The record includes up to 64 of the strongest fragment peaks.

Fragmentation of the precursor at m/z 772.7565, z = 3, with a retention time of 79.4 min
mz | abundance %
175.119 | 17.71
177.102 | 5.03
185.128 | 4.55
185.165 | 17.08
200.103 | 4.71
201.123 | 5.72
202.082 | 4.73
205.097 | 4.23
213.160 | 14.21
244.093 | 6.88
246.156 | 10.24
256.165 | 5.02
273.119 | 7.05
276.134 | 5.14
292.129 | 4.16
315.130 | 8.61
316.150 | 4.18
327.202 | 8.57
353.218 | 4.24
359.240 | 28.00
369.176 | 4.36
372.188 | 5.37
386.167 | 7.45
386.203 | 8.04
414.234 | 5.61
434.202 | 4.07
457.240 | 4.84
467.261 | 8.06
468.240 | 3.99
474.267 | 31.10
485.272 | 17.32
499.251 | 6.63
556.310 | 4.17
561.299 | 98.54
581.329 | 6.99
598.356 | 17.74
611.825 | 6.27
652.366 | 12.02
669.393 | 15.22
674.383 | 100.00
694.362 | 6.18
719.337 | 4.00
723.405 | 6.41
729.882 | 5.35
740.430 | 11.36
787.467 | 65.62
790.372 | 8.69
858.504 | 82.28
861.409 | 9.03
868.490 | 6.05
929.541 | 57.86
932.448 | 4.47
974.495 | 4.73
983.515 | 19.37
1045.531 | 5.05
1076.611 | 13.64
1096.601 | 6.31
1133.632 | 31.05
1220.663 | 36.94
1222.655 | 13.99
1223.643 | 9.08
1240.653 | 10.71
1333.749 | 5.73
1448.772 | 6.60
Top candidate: VLNSALAAQDLSGFAALLSDIAR
Probability: 99%
Could also be: none close
Mods: none | Calculated monoisotopic mass: 2315.2485 Da | Matched intensity: 89% | Backbone bonds with an ion: 21 of 22 | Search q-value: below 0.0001 | Protein: Uncharacterized protein (H16_A1355, Q0KBX8) | Position in protein: 30-52 | Taxon: Cupriavidus necator | Observed mass: 2315.248 Da | Order not shown by the fragments: V1-L2
Peak annotations:
mz,ion
175.119,y1+
177.102,GF-CO internal
185.128,AL internal
185.165,a2+
200.103,AQ internal
201.123,LS internal
202.082,NS internal
205.097,GF internal
213.160,b2+
244.093,QD internal
246.156,y2+
256.165,ALA internal
273.119,NSA internal
276.134,GFA internal
292.129,SGF internal
315.130,AQD internal
316.150,DLS internal
327.202,b3+
359.240,y3+
386.167,AAQD internal
386.203,LNSA internal
414.234,b4+
457.240,y4-NH3+
467.261,b5-H2O+
474.267,y4+
485.272,b5+
561.299,y5+
581.329,b6-NH3+
598.356,b6+
652.366,b7-NH3+
669.393,b7+
674.383,y6+
723.405,b8-NH3+
740.430,b8+
787.467,y7+
858.504,y8+
868.490,b9+
929.541,y9+
983.515,b10+
1076.611,y10+
1096.601,b11+
1133.632,y11+
1220.663,y12+
1240.653,b13+
1333.749,y13+
1448.772,y14+

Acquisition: The sample comes from Cupriavidus necator H16. Sample conditions: strain: H16 (DSM 428); genome: GCA_000009285.2; material: whole cells; setting: chemostat steady state; medium: minimal medium, ammonium limitation (fructose carbon source); dilution rate: 0.20 per hour. Digestion enzyme: trypsin. Instrument: Q Exactive HF; fragmentation: HCD.